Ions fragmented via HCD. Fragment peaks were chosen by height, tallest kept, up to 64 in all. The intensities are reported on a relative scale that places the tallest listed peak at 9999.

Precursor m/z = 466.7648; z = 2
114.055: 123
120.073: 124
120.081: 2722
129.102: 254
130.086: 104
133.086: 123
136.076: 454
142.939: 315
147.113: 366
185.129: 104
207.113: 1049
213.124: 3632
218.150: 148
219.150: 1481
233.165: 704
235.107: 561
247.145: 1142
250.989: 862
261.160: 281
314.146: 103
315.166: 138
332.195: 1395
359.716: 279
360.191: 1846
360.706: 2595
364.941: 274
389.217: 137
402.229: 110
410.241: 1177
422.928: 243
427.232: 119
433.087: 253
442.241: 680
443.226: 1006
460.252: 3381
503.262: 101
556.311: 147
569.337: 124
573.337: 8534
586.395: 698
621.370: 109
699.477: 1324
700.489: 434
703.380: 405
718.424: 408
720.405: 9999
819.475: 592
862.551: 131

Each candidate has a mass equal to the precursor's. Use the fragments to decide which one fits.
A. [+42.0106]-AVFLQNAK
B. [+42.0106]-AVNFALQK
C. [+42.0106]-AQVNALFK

Option: A; peptide: [+42.0106]-AVFLQNAK. Matching the b and y ions to the spectrum gives 12 for A, 7 for B and 4 for C.

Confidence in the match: secure, 99%
Matched peaks: y1 = 147.11, y2 = 218.15, y3 = 332.20, y4 = 460.25, y5 = 573.34, y6 = 720.41, y6++ = 360.71, y7 = 819.48, y7++ = 410.24, b1 = 114.06, b2 = 213.12, b3 = 360.19, y1-H2O = 129.10, y1-NH3 = 130.09, y3-NH3 = 315.17, y4-H2O = 442.24, y4-NH3 = 443.23, y5-NH3 = 556.31, y6-NH3 = 703.38, a2 = 185.13, VF-CO internal = 219.15, FL-CO internal = 233.17, VF internal = 247.15, FL internal = 261.16, QNA internal = 314.15, FLQ internal = 389.22, LQNA internal = 427.23, FLQN internal = 503.26, imm F = 120.08